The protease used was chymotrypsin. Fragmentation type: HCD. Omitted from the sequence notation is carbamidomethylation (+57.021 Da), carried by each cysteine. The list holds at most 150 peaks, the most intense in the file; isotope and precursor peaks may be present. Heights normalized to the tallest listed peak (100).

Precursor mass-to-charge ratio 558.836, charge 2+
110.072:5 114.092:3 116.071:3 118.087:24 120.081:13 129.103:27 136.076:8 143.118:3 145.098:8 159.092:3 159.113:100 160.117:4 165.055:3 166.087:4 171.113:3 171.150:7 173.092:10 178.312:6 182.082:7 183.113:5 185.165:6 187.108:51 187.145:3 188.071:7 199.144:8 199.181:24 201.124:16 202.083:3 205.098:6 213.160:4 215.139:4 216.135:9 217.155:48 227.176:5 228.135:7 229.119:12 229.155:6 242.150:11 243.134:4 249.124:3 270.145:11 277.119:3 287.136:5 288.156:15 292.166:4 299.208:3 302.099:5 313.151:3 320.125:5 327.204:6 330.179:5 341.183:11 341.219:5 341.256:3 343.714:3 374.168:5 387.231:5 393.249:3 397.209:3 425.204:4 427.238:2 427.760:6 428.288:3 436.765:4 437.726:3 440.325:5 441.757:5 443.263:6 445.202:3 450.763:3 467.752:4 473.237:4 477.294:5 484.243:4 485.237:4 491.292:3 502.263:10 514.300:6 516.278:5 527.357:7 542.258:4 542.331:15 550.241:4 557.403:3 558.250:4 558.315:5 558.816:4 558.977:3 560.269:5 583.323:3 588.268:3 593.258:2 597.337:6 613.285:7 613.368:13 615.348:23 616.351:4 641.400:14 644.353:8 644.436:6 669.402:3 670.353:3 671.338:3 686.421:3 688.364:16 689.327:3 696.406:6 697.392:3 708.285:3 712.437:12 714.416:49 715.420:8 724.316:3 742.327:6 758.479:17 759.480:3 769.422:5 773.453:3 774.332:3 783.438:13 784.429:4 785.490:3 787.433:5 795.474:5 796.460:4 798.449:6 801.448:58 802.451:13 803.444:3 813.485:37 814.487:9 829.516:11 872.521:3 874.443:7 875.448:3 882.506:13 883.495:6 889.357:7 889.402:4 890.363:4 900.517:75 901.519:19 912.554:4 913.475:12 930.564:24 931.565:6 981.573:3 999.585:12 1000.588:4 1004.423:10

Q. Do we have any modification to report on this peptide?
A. Modifications to report: none.

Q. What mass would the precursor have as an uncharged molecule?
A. Multiplying (m/z − 1.00728) by 2 gives a neutral mass of 1115.657 Da.

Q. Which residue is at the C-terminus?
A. V (valine).

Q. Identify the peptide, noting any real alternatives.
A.
  SVTANSKIVVV (prob. 0.99)

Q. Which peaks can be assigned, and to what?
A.
y1: 118.087
internal TA-CO: 145.098
a2: 159.113
a2 iso1: 160.117
internal TA: 173.092
internal VT-H2O: 183.113
internal IV-CO: 185.165
b2: 187.108
y2-H2O: 199.144
internal VT: 201.124
internal NS: 202.083
internal IV: 213.160
internal SK: 216.135
y2: 217.155
b3-H2O: 270.145
internal TAN: 287.136
b3: 288.156
internal NSK: 330.179
b4-H2O: 341.183
internal KIV: 341.256
internal TANS: 374.168
internal SKIV: 428.288
internal KIVV: 440.325
b9-H2O++: 441.757
internal NSKI: 443.263
b9++: 450.763
b5: 473.237
b10-H2O++: 491.292
b6-H2O: 542.258
y6: 644.436
b7-H2O: 670.353
b7-NH3: 671.338
b7: 688.364
y7: 758.479
y7 iso1: 759.480
a8: 773.453
b8-H2O: 783.438
b8-NH3: 784.429
b8: 801.448
b8 iso1: 802.451
y8: 829.516
a9: 872.521
b9-H2O: 882.506
b9-NH3: 883.495
b9: 900.517
b9 iso1: 901.519
y9-H2O: 912.554
y9: 930.564
y9 iso1: 931.565
b10-H2O: 981.573
b10: 999.585
b10 iso1: 1000.588

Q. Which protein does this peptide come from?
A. L-lactate dehydrogenase B chain (LDHB, P07195), residues 85 to 95.

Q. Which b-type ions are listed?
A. b2, b3, b5, b7, b8, b9 and b10.

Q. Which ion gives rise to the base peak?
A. m/z 159.113 is identified as a2, representing the first 2 residues (SV), charge 1+, minus CO.